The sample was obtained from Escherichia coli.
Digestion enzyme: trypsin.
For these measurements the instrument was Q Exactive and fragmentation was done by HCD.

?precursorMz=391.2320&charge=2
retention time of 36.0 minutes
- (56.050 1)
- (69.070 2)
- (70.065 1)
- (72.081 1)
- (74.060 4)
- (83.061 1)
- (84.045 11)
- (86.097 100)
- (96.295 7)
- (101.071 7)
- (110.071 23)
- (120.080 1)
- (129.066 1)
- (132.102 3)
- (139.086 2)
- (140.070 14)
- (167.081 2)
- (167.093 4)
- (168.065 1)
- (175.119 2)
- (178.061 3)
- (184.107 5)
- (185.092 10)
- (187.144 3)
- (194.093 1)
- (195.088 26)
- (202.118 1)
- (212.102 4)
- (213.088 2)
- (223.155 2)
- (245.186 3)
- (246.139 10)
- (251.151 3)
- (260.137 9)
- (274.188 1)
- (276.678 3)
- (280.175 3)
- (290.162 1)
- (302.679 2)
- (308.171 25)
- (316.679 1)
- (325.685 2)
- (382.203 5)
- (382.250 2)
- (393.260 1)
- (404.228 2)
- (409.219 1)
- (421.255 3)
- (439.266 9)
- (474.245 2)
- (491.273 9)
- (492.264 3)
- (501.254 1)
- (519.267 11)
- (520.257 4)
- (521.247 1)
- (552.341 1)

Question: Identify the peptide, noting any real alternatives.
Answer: QTLGHIL
Confidence: very strong

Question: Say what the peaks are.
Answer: 86.097 is imm L/I | 195.088 is internal-GH | 308.171 is internal-LGH | 110.071 is imm H | 84.045 is imm Q-NH3 | 519.267 is b(5)-H2O | 260.137 is b(5)-H2O^2 | 439.266 is y(4) | 101.071 is a(1) | 167.093 is internal-GH-CO | 74.060 is imm T | 212.102 is b(2)-H2O | 520.257 is b(5)-NH3 | 251.151 is internal-HI | 132.102 is y(1) | 245.186 is y(2) | 421.255 is y(4)-H2O | 276.678 is y(5)^2 | 223.155 is internal-HI-CO | 213.088 is b(2)-NH3 | 325.685 is b(6)^2 | 382.250 is y(3) | 409.219 is internal-TLGH | 316.679 is b(6)-H2O^2 | 202.118 is a(2)

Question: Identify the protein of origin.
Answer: Glucokinase (glk, P0A6V9), residues 315 to 321.

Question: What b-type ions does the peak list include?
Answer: b6.

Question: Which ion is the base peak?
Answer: Ion: imm L/I. m/z: 86.097. Corresponds to the immonium ion of leucine or isoleucine.

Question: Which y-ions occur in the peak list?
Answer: y1, y2, y3, y4 and y5.